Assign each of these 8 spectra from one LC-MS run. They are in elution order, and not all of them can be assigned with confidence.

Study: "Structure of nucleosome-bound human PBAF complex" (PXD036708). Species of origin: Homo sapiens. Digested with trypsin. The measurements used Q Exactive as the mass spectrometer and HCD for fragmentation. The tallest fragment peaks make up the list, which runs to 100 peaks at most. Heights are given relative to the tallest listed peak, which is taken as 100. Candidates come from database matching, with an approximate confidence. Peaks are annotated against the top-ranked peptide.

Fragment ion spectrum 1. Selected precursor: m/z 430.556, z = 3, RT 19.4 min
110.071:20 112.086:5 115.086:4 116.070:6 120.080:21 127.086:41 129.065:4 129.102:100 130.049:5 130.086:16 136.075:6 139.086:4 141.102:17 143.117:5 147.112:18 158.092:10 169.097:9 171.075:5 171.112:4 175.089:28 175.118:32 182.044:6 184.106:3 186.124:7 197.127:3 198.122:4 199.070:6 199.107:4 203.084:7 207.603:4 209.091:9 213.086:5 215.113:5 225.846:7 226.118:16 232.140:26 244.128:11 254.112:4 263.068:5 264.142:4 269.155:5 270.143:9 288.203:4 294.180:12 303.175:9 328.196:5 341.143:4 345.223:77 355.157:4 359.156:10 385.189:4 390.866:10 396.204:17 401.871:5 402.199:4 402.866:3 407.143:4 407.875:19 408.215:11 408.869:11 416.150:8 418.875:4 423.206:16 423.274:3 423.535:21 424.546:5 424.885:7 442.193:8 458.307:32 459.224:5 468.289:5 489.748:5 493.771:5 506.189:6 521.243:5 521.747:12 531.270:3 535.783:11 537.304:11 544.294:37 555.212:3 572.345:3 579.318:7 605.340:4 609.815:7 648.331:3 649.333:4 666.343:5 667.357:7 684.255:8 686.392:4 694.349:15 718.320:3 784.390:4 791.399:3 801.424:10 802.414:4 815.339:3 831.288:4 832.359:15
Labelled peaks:
ion	m/z
y1	175.118
y2	232.140
y3	345.223
y4	458.307
y5	572.345
y6	686.392
y7	801.424
y8++	493.771
y9++	544.294
y10++	609.815
b2	203.084
b6	718.320
b7	832.359
y1-NH3	158.092
y2-NH3	215.113
y3-NH3	328.196
y7-NH3	784.390
y9-NH3++	535.783
b7-NH3	815.339
a2	175.089
p-NH3+++	424.885
TK[Carbamidomethyl]D internal	402.199
imm R-NH3	112.086
Top candidate: AMTK[Carbamidomethyl]DNNLLGR
P(correct): 75%

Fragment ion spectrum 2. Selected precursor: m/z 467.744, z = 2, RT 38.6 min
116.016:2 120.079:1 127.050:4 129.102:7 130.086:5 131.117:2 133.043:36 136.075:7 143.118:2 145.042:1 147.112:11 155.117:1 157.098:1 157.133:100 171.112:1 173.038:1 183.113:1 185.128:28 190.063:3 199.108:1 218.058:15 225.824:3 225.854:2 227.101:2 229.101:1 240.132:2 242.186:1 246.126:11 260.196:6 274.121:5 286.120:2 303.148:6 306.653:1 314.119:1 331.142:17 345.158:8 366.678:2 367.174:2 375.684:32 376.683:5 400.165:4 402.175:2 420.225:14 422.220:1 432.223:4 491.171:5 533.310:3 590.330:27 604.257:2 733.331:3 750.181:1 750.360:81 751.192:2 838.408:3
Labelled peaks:
ion	m/z
y1	147.112
y2	260.196
y3	420.225
y4	533.310
y5	590.330
y6	750.360
y6++	375.684
y7++	432.223
b2	185.128
b3	345.158
b4	402.175
y1-H2O	129.102
y1-NH3	130.086
y2-H2O	242.186
y6-NH3	733.331
y6-NH3++	367.174
a2	157.133
GI-CO internal	143.118
GI internal	171.112
C[Carbamidomethyl]G-CO internal	190.063
C[Carbamidomethyl]G internal	218.058
IC[Carbamidomethyl]-CO internal	246.126
IC[Carbamidomethyl] internal	274.121
IC[Carbamidomethyl]G internal	331.142
C[Carbamidomethyl]GIC[Carbamidomethyl] internal	491.171
imm C(cam)	133.043
Top candidate: AIC[Carbamidomethyl]GIC[Carbamidomethyl]LK
P(correct): 99%
PTMs: carbamidomethylation on C3 and carbamidomethylation on C6
Termini: one end was not made by the enzyme

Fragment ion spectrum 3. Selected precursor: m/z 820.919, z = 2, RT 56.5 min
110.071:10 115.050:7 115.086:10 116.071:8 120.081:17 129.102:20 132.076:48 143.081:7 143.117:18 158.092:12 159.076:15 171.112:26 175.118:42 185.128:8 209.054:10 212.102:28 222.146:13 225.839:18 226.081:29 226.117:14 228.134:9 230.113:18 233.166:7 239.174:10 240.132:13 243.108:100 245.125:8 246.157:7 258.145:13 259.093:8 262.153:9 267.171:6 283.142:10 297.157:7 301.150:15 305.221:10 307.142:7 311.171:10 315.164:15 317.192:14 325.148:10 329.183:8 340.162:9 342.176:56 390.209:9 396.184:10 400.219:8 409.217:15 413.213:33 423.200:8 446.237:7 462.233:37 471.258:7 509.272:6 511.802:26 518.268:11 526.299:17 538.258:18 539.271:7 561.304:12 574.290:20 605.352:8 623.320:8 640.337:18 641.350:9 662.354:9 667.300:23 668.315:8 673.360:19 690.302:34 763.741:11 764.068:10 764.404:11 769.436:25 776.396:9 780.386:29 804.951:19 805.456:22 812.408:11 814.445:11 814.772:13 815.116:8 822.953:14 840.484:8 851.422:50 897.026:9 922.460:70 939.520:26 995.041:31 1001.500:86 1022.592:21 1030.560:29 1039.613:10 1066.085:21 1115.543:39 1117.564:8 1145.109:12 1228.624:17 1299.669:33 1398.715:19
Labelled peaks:
ion	m/z
y3	315.164
y4	462.233
y5	561.304
y6	662.354
y7	776.396
y9	1001.500
y10	1115.543
y11	1228.624
y12	1299.669
y13	1398.715
b2	243.108
b3	342.176
b4	413.213
b5	526.299
b6	640.337
y1-H2O	129.102
y3-H2O	297.157
b2-NH3	226.081
b3-NH3	325.148
b4-NH3	396.184
b5-NH3	509.272
b6-NH3	623.320
p-NH3++	812.408
NPQ internal	340.162
imm F	120.081
Top candidate: NQVALNPQNTVFD[Dehydrated]AK
P(correct): 85%
PTMs: dehydration on D13

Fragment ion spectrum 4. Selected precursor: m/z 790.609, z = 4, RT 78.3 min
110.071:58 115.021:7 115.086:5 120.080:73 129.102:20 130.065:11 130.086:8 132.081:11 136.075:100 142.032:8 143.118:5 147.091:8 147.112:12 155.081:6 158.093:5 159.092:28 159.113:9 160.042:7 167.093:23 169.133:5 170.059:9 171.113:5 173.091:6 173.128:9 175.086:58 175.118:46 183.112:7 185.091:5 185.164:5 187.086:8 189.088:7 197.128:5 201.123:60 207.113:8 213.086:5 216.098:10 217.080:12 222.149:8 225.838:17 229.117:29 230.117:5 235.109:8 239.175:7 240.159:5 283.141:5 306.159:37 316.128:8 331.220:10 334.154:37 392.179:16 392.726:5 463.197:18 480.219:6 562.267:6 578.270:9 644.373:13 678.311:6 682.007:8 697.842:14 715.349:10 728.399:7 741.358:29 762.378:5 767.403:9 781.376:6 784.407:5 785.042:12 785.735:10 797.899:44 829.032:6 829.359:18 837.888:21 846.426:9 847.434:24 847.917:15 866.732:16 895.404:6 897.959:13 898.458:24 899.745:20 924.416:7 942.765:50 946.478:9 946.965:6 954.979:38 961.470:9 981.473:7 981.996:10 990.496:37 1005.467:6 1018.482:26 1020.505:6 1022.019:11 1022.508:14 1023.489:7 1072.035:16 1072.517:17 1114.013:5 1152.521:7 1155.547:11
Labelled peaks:
ion	m/z
y1	175.118
y5	644.373
y7	846.426
y8	961.470
y9	1018.482
y10	1155.547
y10++	578.270
y15++	837.888
y16++	895.404
y22+++	829.032
y23+++	866.732
y24+++	899.745
y25+++	942.765
b2	334.154
b3	463.197
b4	562.267
b6	762.378
y1-NH3	158.093
a2	306.159
H[Carbamidomethyl]GID internal	480.219
imm H	110.071
imm F	120.080
imm Y	136.075
imm W	159.092
Top candidate: FWEVISDEH[Carbamidomethyl]GIDPTGTYHGDSDLQLDR
P(correct): 45%
Next best: FWEVISDE[Carbamidomethyl]HGIDPTGTYHGDSDLQLDR [15%]; FWEVISD[Carbamidomethyl]EHGIDPTGTYHGDSDLQLDR [10%]
Too few site-determining ions to place the modification firmly.

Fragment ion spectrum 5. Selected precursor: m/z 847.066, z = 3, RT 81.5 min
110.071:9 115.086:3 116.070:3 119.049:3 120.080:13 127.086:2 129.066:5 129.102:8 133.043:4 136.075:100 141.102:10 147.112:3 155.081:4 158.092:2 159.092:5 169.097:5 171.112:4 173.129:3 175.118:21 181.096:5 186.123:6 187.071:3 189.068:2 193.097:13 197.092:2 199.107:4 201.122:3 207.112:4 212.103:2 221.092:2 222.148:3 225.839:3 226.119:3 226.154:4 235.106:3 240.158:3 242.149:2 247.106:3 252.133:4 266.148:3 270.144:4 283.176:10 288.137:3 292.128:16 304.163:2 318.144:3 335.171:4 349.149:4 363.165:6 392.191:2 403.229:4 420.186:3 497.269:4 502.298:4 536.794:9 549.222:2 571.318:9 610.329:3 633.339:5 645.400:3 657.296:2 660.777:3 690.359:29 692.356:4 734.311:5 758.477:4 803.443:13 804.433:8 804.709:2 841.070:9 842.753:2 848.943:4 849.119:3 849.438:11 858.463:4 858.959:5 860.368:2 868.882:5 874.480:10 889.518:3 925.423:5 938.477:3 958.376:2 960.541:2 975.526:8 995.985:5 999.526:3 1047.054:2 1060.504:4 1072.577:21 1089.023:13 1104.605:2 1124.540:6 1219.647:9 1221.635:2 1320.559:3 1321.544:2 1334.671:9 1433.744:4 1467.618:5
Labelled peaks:
ion	m/z
y1	175.118
y2	304.163
y3	403.229
y4	502.298
y5	633.339
y6	690.359
y7	803.443
y8	874.480
y9	975.526
y10	1072.577
y10++	536.794
y11	1219.647
y11++	610.329
y12	1334.671
y13	1433.744
y15++	858.463
y16++	938.477
y17++	995.985
y18++	1060.504
y19++	1089.023
y20++	1124.540
b2	129.066
b3	292.128
b4	363.165
b5	420.186
b12	1320.559
b12++	660.777
b13	1467.618
b13++	734.311
b16++	868.882
b17++	925.423
y1-NH3	158.092
b16-NH3++	860.368
a4	335.171
a5	392.191
p-H2O+++	841.070
IG internal	171.112
PT-H2O internal	181.096
GE internal	187.071
GM internal	189.068
GY-CO internal	193.097
PT internal	199.107
YA-CO internal	207.112
GY internal	221.092
YA internal	235.106
AIG internal	242.149
PTA-H2O internal	252.133
PTA internal	270.144
PK[Carbamidomethyl] internal	283.176
GMV internal	288.137
GYAG internal	349.149
PK[Carbamidomethyl]VD internal	497.269
imm F	120.080
imm C(cam)	133.043
imm Y	136.075
y15++ 13C	858.959
Top candidate: AGYAGEDC[Carbamidomethyl]PK[Carbamidomethyl]VDFPTAIGMVVER
P(correct): 75%

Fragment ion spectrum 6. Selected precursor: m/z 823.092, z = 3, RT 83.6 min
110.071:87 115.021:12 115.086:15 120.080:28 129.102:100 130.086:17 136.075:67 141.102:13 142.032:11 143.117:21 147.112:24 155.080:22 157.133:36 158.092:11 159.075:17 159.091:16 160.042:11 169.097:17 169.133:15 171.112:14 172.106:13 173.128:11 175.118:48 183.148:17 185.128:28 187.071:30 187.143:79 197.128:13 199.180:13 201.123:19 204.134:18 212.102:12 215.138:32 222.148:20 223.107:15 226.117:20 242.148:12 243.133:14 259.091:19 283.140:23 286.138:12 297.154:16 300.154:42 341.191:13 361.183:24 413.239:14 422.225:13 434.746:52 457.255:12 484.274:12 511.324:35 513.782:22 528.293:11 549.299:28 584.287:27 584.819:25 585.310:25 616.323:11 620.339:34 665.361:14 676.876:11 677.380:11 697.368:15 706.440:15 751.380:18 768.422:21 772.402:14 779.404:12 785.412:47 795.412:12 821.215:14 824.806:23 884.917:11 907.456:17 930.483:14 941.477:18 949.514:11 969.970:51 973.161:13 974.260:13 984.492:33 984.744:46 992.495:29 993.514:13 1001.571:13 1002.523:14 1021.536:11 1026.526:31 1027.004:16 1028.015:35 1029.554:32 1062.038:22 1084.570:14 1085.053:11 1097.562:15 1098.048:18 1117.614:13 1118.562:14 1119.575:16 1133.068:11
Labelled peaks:
ion	m/z
y1	147.112
y2	204.134
y3	341.191
y5	616.323
y7	772.402
y10	1118.562
y16++	884.917
y17++	941.477
y18++	969.970
y19++	1026.526
y20++	1062.038
y21++	1097.562
y22++	1133.068
y1-H2O	129.102
y1-NH3	130.086
y5-NH3++	300.154
b14-NH3++	665.361
AIG internal	242.148
GID internal	286.138
imm H	110.071
imm F	120.080
imm Y	136.075
y10 13C	1119.575
Top candidate: AKAAAIGIDLGTTYSC[Carbamidomethyl]VGVFQHGK picked at isotope +3
P(correct): 99%
PTMs: carbamidomethylation on C16

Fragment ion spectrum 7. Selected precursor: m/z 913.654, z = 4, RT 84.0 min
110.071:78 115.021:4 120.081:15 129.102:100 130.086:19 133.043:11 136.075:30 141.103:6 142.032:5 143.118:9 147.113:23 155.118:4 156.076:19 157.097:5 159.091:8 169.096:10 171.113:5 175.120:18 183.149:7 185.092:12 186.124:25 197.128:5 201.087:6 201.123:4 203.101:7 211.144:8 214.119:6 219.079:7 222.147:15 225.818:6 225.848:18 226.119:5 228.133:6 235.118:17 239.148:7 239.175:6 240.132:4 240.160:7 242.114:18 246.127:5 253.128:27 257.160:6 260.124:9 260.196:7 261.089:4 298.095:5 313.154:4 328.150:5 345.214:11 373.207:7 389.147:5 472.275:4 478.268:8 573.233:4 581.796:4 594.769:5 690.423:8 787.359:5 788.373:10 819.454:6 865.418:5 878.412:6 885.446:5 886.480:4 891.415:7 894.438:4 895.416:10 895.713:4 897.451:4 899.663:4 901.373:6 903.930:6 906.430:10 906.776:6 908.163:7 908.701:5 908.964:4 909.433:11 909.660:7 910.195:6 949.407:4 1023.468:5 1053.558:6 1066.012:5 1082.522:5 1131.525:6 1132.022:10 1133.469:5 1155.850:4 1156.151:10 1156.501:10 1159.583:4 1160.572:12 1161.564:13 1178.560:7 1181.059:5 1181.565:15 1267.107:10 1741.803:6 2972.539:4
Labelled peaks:
ion	m/z
y1	147.113
y2	260.196
y4	478.268
y6	690.423
y7	819.454
b2	186.124
b3	257.160
y1-H2O	129.102
y1-NH3	130.086
b2-NH3	169.096
b3-H2O	239.148
b3-NH3	240.132
b3-H2O++	120.081
b4-NH3++	185.092
C[Carbamidomethyl]LD internal	389.147
PSC[Carbamidomethyl]LD internal	573.233
imm H	110.071
imm C(cam)	133.043
Top candidate: GKAESLIHC[Carbamidomethyl]SQC[Carbamidomethyl]EN[Deamidated]SGHPSC[Carbamidomethyl]LDMTMELVSMIK picked at isotope +1
P(correct): 40%
Next best: GKAESLIHC[Carbamidomethyl]SQ[Deamidated]C[Carbamidomethyl]ENSGHPSC[Carbamidomethyl]LDMTMELVSMIK picked at isotope +1 [10%]; GKAESLIHC[Carbamidomethyl]SQC[Carbamidomethyl]ENSGHPSC[Carbamidomethyl]LDMTMELVSMIK picked at isotope +2 [5%]
The 1 Da shift has two readings: isotope or deamidation.

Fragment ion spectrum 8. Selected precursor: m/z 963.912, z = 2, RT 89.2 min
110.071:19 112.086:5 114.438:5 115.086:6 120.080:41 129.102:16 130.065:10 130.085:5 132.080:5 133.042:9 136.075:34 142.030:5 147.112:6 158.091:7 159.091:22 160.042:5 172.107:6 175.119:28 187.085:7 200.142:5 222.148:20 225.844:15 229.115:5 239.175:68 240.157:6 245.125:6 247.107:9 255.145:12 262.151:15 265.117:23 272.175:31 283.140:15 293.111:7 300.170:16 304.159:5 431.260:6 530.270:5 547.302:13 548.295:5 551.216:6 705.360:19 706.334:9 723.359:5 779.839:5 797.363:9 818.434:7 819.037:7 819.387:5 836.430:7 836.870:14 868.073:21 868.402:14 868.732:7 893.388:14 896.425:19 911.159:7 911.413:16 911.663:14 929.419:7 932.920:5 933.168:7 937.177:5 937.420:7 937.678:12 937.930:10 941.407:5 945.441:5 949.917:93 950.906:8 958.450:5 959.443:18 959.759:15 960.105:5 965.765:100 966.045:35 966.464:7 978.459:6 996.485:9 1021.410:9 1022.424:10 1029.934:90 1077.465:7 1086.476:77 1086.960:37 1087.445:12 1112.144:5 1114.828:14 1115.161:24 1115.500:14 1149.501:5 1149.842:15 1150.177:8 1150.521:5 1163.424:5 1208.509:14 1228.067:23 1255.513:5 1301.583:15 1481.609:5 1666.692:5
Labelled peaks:
ion	m/z
y1	175.119
y4	547.302
y7	893.388
y8	1022.424
y9	1208.509
y11	1481.609
y13	1666.692
y1-NH3	158.091
y4-NH3	530.270
imm R-NH3	112.086
imm F	120.080
imm C(cam)	133.042
imm Y	136.075
imm W	159.091
Top candidate: YPGQC[Carbamidomethyl]LWEGC[Carbamidomethyl]EPFQR
P(correct): 85%
PTMs: carbamidomethylation on C5 and carbamidomethylation on C10
Termini: one end was not made by the enzyme